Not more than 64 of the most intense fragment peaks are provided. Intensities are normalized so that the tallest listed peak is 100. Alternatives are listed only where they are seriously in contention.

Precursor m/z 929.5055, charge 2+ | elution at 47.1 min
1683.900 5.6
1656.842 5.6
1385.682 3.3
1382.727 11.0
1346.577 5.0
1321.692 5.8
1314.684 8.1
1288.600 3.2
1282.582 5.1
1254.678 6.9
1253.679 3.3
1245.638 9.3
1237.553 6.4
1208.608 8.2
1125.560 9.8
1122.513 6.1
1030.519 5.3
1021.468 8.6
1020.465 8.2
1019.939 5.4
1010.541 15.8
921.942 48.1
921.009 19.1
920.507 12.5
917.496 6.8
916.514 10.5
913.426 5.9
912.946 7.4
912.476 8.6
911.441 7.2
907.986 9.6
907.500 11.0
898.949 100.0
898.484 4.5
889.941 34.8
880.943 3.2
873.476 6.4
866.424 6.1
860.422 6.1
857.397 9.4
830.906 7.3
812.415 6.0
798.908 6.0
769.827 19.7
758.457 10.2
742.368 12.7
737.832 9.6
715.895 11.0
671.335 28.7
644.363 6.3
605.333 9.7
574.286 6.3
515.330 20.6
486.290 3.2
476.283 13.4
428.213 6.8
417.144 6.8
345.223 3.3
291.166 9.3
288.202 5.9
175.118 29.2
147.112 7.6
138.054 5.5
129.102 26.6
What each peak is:
175.118 → y1
288.202 → y2
476.283 → y4
605.333 → y5
715.895 → y12++
428.213 → b4
1253.679 → b11
1382.727 → b12
1683.900 → b15
1314.684 → y11-NH3
920.507 → parent-H2O++
921.009 → parent-H2O++ iso1
First choice: VAQEVTQLRVEESTLR [90%]
Modifications: none | Monoisotopic mass: 1856.9956 Da | Mass error: +0.5 ppm | Intensity explained: 18% | Bonds covered: 5 of 15 | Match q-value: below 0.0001 | Source protein: MSP domain-containing protein (100114006, A0A7M7G1Q1) | Species: Nasonia vitripennis | Measured neutral mass: 1856.996 Da | Stretches of unproven order: V1-E4, V5-E11, S13-T14

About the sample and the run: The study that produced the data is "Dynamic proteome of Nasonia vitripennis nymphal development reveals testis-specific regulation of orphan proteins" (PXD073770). Sample source (organism): Nasonia vitripennis. The proteins had been digested by trypsin. The measurements were made on Q Exactive HF.